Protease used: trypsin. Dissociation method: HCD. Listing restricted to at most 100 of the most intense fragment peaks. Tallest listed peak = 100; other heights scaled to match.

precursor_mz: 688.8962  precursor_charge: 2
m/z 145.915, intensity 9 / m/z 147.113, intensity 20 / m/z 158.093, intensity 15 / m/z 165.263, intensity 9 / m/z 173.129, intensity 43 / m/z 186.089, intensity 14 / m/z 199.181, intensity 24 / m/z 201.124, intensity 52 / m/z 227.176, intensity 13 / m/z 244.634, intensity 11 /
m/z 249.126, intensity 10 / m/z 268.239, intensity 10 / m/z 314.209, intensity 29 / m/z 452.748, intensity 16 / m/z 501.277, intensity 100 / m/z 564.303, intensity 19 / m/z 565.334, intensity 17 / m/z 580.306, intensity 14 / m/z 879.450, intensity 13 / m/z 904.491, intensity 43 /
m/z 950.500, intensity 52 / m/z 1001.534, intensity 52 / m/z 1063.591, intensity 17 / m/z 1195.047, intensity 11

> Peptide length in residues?
13 residues long.

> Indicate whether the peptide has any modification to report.
No.

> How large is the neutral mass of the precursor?
In daltons, 1375.778, from (m/z − 1.00728) × 2.

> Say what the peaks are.
147.113 is y1, 565.334 is y5, 879.450 is y8, 950.500 is y9, 1063.591 is y10, 201.124 is b2, 314.209 is b3, 173.129 is a2

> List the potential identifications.
SILIAEGQSFAIK (99%)

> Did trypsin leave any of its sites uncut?
None.